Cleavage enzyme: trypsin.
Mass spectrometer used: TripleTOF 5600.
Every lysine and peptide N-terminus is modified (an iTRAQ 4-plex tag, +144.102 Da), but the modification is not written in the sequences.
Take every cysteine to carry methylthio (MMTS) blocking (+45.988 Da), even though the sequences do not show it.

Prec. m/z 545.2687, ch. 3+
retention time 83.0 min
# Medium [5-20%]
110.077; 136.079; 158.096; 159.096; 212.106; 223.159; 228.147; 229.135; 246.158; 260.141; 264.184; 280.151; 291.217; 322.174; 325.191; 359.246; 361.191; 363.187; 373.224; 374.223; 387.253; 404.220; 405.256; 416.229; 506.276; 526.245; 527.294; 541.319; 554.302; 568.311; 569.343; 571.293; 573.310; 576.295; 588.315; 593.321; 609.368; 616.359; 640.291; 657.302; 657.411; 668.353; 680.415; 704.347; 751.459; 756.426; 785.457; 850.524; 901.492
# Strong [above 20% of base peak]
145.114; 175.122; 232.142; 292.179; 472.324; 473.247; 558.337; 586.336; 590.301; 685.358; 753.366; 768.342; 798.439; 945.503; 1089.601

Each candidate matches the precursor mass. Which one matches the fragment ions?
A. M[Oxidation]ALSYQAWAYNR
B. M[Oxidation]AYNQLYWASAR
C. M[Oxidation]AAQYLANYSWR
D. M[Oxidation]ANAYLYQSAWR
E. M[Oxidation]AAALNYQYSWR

It is B, M[Oxidation]AYNQLYWASAR.

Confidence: 0.99
Fragment matches:
175.122 → y_1
246.158 → y_2
404.220 → y_4
590.301 → y_5
753.366 → y_6
363.187 → b_2
526.245 → b_3
640.291 → b_4
768.342 → b_5
228.147 → y_2-H2O
704.347 → b_5-CH4SO